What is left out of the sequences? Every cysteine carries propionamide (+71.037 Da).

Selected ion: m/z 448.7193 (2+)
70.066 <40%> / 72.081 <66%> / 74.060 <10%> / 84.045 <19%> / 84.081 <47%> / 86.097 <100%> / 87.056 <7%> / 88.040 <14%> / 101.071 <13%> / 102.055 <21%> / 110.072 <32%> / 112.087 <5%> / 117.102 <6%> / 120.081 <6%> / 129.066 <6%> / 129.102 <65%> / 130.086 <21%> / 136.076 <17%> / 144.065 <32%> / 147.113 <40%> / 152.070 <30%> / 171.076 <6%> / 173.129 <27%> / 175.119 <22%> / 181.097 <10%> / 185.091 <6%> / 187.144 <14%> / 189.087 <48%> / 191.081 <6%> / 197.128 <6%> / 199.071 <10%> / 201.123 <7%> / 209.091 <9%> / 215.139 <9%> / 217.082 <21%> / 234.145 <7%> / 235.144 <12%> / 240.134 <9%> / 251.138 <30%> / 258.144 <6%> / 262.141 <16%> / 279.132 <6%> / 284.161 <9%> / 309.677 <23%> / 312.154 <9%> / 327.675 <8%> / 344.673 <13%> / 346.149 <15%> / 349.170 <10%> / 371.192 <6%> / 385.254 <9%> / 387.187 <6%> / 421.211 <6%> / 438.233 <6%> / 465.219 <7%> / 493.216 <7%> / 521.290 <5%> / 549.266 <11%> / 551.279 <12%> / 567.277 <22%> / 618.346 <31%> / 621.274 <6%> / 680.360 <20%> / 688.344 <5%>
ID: (pyro)-QPHFQEK (confidence 80%) / DTIEQYK (confidence 10%)
Precursor neutral mass: 895.424 Da
Fragment annotation, assuming the first:
70.066 <40%> Imm-P / 72.081 <66%> unknown / 74.060 <10%> unknown / 84.045 <19%> a1 / 84.081 <47%> Imm-K-NH3 / 86.097 <100%> unknown / 87.056 <7%> unknown / 88.040 <14%> unknown / 101.071 <13%> Imm-Q / 102.055 <21%> Imm-E / 110.072 <32%> Imm-H / 112.087 <5%> unknown / 117.102 <6%> unknown / 120.081 <6%> Imm-F / 129.066 <6%> unknown / 129.102 <65%> y1-H2O / 130.086 <21%> y1-NH3 / 136.076 <17%> unknown / 144.065 <32%> unknown / 147.113 <40%> y1 / 152.070 <30%> unknown / 171.076 <6%> unknown / 173.129 <27%> unknown / 175.119 <22%> unknown / 181.097 <10%> a2 / 185.091 <6%> unknown / 187.144 <14%> unknown / 189.087 <48%> unknown / 191.081 <6%> b2-H2O / 197.128 <6%> unknown / 199.071 <10%> unknown / 201.123 <7%> unknown / 209.091 <9%> b2 / 215.139 <9%> unknown / 217.082 <21%> unknown / 234.145 <7%> unknown / 235.144 <12%> unknown / 240.134 <9%> unknown / 251.138 <30%> unknown / 258.144 <6%> y2-H2O / 262.141 <16%> unknown / 279.132 <6%> unknown / 284.161 <9%> unknown / 309.677 <23%> unknown / 312.154 <9%> unknown / 327.675 <8%> unknown / 344.673 <13%> y5 2+ / 346.149 <15%> b3 / 349.170 <10%> unknown / 371.192 <6%> unknown / 385.254 <9%> unknown / 387.187 <6%> y3-NH3 / 421.211 <6%> unknown / 438.233 <6%> unknown / 465.219 <7%> a4 / 493.216 <7%> b4 / 521.290 <5%> unknown / 549.266 <11%> unknown / 551.279 <12%> y4 / 567.277 <22%> unknown / 618.346 <31%> unknown / 621.274 <6%> b5 / 680.360 <20%> unknown / 688.344 <5%> y5

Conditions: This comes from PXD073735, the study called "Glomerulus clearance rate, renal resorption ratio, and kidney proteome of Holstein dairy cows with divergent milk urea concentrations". The biological material was derived from Bos taurus. Proteolysis was carried out with trypsin. Note that the instrument was Q Exactive HF.